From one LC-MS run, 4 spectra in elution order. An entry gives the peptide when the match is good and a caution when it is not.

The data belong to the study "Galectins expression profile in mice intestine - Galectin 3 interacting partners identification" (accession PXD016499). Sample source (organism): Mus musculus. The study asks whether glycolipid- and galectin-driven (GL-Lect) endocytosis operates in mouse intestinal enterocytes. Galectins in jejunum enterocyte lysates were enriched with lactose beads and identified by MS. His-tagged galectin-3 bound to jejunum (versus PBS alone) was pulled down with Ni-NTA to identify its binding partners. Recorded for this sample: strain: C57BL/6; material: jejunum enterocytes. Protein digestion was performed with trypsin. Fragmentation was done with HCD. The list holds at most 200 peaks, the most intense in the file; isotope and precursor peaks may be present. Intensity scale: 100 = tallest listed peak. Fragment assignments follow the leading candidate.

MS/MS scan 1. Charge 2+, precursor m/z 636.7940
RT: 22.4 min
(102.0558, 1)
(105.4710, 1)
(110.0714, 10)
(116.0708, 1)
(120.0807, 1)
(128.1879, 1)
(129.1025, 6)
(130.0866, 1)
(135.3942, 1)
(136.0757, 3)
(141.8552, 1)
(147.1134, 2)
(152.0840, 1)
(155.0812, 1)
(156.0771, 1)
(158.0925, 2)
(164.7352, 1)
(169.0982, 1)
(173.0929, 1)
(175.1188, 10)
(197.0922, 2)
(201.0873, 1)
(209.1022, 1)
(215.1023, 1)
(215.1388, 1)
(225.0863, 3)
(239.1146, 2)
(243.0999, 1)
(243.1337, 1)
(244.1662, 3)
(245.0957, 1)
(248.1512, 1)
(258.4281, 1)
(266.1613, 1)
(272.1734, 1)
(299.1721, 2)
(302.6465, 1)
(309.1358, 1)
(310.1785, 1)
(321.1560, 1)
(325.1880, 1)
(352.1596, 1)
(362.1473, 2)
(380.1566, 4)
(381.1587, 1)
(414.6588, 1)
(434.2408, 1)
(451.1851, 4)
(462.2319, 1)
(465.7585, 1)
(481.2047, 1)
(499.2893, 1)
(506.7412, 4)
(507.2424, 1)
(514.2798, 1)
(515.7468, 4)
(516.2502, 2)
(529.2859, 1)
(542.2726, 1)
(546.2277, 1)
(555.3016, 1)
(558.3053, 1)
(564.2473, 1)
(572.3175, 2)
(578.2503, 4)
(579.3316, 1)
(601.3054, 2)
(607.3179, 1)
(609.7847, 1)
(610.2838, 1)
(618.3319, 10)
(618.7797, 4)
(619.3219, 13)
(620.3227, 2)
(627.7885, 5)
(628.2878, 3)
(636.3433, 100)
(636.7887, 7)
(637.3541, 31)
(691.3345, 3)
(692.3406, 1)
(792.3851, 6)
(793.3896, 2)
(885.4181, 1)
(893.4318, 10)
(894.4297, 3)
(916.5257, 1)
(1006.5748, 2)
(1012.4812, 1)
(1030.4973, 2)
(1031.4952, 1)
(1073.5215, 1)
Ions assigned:
175.1188: y1 +R
578.2503: y5
691.3345: y6 +I
792.3851: y7 +T
893.4318: y8 +T
1030.4973: y9 +H
515.7468: y9^2
243.0999: b2 +(ac)-EA
380.1566: b3 +H
481.2047: b4 +T
158.0925: y1-17
1012.4812: y9-18
506.7412: y9-18^2
225.0863: b2-18
362.1473: b3-18
564.2473: b5-18
215.1023: a2
352.1596: a3
627.7885: parent-18^2
209.1022: internal AH
215.1388: internal TI
239.1146: internal HT
102.0558: E immonium
110.0714: H immonium
381.1587: b3 M+1
507.2424: y9-18^2 M+1
516.2502: y9^2 M+1
628.2878: parent-18^2 M+1
692.3406: y6 M+1
793.3896: y7 M+1
894.4297: y8 M+1
1031.4952: y9 M+1
Peptide: (ac)-EAHTTISSNDR
P(correct): 75%
Observed mass: 1271.573 Da

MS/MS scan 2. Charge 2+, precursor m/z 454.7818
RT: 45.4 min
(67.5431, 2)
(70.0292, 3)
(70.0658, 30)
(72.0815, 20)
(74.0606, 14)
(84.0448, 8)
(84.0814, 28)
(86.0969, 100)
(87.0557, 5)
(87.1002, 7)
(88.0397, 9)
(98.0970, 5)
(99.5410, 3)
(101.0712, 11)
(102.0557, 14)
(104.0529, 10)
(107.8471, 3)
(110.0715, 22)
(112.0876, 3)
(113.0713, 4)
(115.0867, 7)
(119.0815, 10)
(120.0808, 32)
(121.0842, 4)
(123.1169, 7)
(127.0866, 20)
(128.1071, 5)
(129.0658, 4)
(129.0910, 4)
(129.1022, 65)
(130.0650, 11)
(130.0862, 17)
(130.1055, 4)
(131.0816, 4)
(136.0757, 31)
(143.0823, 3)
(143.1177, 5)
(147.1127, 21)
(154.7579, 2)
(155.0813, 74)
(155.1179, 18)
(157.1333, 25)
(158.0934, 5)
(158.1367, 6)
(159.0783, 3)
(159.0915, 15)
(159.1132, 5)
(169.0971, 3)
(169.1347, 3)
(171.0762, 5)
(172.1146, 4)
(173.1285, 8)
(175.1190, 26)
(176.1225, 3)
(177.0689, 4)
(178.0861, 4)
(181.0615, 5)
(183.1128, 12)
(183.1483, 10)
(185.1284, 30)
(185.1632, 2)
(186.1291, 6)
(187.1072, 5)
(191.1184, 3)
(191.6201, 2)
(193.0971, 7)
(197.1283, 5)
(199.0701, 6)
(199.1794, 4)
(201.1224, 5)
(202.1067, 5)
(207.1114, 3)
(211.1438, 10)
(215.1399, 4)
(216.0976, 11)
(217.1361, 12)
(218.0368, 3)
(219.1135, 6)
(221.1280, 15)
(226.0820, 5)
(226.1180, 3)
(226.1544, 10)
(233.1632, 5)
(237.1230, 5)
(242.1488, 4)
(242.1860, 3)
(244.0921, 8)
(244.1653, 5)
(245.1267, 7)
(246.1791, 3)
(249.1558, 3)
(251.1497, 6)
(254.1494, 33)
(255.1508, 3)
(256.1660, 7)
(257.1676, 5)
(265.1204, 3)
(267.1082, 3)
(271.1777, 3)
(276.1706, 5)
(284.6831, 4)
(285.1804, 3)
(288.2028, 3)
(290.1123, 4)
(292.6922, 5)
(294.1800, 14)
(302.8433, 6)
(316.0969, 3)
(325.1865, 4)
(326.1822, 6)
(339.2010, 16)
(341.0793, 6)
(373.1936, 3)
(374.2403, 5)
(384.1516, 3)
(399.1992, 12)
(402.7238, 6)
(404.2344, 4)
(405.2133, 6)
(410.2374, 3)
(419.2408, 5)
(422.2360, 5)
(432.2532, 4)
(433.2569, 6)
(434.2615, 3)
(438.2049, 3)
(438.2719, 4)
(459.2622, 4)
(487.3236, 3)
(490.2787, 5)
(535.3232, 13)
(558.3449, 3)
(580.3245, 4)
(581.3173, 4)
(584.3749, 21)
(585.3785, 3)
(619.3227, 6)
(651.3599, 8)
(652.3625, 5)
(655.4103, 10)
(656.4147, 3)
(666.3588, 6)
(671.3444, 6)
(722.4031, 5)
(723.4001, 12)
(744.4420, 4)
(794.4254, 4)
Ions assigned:
147.1127: y1 +K
246.1791: y2 +V
374.2403: y3 +Q
487.3236: y4 +L
244.1653: y4^2
584.3749: y5 +P
292.6922: y5^2
655.4103: y6 +A
155.0813: b2 +(+26)-AG
254.1494: b3 +V
325.1865: b4 +A
422.2360: b5 +P
535.3232: b6 +L
129.1022: y1-18
130.0862: y1-17
744.4420: b8-18
127.0866: a2
226.1544: a3
339.2010: internal PLQ
410.2374: internal APLQ
438.2719: internal PLQV
70.0658: P immonium
72.0815: V immonium
84.0448: Q-17 immonium
84.0814: K-17 immonium
86.0969: L/I immonium
101.0712: Q immonium
87.1002: L/I immonium M+1
130.1055: y1-18 M+1
255.1508: b3 M+1
585.3785: y5 M+1
656.4147: y6 M+1
Peptide: (+26)-AGVAPLQVK
P(correct): 80%
Observed mass: 907.549 Da

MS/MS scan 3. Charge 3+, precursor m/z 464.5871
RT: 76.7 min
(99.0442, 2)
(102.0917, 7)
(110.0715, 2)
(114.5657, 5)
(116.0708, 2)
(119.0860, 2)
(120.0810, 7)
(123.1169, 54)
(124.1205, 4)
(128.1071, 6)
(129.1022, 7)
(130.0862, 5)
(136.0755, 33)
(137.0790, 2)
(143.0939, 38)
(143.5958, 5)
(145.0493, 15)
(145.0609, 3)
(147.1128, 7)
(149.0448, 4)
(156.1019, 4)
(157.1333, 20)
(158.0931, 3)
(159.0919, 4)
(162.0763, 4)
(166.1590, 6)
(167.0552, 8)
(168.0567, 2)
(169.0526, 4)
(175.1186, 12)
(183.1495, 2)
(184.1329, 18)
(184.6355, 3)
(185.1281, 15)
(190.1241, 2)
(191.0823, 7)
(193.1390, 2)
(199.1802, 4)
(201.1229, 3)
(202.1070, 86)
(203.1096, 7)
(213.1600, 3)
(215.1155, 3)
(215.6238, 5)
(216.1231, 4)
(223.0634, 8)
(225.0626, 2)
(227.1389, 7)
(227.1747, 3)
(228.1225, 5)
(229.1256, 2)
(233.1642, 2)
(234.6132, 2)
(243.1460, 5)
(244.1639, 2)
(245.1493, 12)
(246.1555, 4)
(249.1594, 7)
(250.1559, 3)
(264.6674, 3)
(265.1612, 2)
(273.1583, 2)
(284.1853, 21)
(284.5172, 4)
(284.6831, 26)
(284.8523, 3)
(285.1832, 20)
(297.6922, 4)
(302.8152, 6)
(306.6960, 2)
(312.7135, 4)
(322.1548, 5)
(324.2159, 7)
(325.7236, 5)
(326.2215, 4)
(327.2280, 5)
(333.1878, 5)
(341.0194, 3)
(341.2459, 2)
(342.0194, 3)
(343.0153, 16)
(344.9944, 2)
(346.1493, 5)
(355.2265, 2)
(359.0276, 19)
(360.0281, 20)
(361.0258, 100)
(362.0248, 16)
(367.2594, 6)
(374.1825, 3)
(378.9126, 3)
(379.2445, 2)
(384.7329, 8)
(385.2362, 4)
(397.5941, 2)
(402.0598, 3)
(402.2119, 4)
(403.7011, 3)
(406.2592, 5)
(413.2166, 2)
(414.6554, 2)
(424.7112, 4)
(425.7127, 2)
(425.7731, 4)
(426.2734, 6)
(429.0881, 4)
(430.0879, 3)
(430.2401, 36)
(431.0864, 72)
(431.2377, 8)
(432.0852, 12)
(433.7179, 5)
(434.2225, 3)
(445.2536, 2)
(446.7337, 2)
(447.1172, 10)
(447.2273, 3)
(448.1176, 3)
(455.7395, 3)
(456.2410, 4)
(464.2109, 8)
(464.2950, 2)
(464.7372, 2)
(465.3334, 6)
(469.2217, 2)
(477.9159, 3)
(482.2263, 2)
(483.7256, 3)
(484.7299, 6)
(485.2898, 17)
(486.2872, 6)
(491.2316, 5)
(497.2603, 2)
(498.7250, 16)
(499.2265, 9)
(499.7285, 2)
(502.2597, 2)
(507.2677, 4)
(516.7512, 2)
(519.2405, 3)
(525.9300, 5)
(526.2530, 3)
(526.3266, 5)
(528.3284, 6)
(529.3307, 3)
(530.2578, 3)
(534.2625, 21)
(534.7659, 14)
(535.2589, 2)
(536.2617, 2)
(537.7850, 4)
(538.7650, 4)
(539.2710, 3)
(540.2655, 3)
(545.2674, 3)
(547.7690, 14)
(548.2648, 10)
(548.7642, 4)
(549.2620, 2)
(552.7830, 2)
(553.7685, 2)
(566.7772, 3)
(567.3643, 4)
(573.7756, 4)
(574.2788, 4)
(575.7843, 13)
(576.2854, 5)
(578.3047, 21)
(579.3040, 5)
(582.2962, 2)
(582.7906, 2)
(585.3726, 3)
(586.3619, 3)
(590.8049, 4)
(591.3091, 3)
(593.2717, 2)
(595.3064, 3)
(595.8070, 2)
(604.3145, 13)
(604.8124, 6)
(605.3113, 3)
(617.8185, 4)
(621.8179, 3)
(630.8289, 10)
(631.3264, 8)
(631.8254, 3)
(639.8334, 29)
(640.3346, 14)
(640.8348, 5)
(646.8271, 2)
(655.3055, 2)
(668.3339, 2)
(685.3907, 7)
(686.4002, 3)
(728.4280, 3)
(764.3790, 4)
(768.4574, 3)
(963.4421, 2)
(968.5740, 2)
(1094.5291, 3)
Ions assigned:
147.1128: y1 +K
433.7179: y7^2
491.2316: y8^2 +D
1094.5291: y9 +L
547.7690: y9^2
604.3145: y10^2 +I
639.8334: y11^2 +A
185.1281: b2 +IA
526.3266: b5 +ILD
129.1022: y1-18
130.0862: y1-17
424.7112: y7-18^2
963.4421: y8-18
482.2263: y8-18^2
538.7650: y9-18^2
595.3064: y10-18^2
630.8289: y11-18^2
157.1333: a2
434.2225: y7^2 M+1
539.2710: y9-18^2 M+1
595.8070: y10-18^2 M+1
604.8124: y10^2 M+1
605.3113: y10^2 M+2
631.3264: y11-18^2 M+1
631.8254: y11-18^2 M+2
640.3346: y11^2 M+1
640.8348: y11^2 M+2
Peptide: IAILDIEPQTLK plus a calcium ion in place of two protons (+37.947 Da), site not determined
P(correct): 30%
Observed mass: 1390.739 Da

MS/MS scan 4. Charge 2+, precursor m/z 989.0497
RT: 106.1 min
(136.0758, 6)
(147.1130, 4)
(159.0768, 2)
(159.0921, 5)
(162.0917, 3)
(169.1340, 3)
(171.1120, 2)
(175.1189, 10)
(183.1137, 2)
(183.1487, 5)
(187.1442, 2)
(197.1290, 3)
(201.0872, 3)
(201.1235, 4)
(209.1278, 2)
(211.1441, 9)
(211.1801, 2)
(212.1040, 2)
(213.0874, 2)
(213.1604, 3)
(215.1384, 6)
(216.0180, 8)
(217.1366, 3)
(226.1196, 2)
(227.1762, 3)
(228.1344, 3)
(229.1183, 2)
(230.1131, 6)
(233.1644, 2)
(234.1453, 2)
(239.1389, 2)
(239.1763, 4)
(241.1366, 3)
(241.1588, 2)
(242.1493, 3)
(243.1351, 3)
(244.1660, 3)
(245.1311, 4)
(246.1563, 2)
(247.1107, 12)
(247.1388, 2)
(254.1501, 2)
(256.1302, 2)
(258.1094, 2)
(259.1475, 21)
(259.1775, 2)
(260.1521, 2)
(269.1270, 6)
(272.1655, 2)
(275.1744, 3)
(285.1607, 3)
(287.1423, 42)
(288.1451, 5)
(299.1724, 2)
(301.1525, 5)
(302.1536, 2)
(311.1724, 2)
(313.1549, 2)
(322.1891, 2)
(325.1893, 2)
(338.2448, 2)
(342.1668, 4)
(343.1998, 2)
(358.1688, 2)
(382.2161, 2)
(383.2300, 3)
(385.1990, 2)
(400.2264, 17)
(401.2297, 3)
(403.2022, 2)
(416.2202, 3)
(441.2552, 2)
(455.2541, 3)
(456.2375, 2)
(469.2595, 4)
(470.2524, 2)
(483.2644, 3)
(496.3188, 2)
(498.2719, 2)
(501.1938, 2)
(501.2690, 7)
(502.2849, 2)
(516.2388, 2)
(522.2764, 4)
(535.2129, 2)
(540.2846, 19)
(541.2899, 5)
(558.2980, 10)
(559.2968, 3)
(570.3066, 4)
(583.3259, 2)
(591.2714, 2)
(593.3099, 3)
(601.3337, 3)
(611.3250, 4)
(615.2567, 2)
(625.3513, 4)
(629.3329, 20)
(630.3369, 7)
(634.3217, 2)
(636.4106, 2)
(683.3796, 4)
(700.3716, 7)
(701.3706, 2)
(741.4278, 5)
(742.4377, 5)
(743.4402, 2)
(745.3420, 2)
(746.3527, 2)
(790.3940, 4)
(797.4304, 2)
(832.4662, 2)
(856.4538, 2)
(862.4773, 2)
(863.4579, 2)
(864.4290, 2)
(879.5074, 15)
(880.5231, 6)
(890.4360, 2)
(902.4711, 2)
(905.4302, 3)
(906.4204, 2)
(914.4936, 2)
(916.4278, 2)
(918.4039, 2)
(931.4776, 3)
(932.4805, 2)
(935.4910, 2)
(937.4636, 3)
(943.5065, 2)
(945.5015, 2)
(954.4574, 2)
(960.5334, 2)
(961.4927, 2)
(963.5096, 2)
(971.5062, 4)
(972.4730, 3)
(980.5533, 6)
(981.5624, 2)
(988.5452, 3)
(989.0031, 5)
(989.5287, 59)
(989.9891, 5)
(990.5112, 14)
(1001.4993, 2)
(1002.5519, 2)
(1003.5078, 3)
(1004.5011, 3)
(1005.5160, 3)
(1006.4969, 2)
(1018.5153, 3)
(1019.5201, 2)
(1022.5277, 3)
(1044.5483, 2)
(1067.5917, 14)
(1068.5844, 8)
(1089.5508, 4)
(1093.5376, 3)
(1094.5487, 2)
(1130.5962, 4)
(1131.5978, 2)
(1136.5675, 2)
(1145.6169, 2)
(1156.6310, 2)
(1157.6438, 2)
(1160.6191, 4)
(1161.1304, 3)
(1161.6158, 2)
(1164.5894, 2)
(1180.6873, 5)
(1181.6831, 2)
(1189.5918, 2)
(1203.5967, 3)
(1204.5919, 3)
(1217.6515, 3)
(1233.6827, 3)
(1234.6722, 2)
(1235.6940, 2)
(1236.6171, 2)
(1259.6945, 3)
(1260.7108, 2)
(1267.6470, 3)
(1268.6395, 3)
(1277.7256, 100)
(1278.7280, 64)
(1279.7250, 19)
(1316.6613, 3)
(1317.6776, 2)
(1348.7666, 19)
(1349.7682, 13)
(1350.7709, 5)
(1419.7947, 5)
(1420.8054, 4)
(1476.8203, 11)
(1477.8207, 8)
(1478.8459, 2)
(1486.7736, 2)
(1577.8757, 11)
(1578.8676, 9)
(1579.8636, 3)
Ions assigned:
175.1189: y1 +R
322.1891: y2 +F
469.2595: y3 +F
570.3066: y4 +T
683.3796: y5 +L
879.5074: y7 +PV
980.5533: y8 +T
1067.5917: y9 +S
1180.6873: y10 +I
1277.7256: y11 +P
1348.7666: y12 +A
1419.7947: y13 +A
1476.8203: y14 +G
1577.8757: y15 +T
287.1423: b2 +(ac)-LM
400.2264: b3 +I
501.2690: b4 +T
558.2980: b5 +G
629.3329: b6 +A
700.3716: b7 +A
797.4304: b8 +P
862.4773: y7-17
1259.6945: y11-18
269.1270: b2-18
382.2161: b3-18
483.2644: b4-18
540.2846: b5-18
611.3250: b6-18
259.1475: a2
601.3337: a6
159.0768: internal TG
169.1340: internal PV-28
183.1137: internal IS-18
183.1487: internal PI-28
187.1442: internal IT-28
197.1290: internal PV
201.1235: internal IS
211.1441: internal PI
212.1040: internal TGA-18
213.1604: internal VL
215.1384: internal IT
217.1366: internal MI-28
230.1131: internal TGA
245.1311: internal MI
301.1525: internal TGAA
343.1998: internal ITGA
403.2022: internal MITG
260.1521: a2 M+1
288.1451: b2 M+1
302.1536: internal TGAA M+1
401.2297: b3 M+1
541.2899: b5-18 M+1
559.2968: b5 M+1
630.3369: b6 M+1
701.3706: b7 M+1
981.5624: y8 M+1
1181.6831: y10 M+1
1278.7280: y11 M+1
1279.7250: y11 M+2
1349.7682: y12 M+1
1350.7709: y12 M+2
1420.8054: y13 M+1
1477.8207: y14 M+1
1578.8676: y15 M+1
1579.8636: y15 M+2
Peptide: (ac)-LMITGAAPISTPVLTFFR
P(correct): 85%
PTMs: acetylation on the N-terminus; Explained intensity: 58%; Observed mass: 1976.085 Da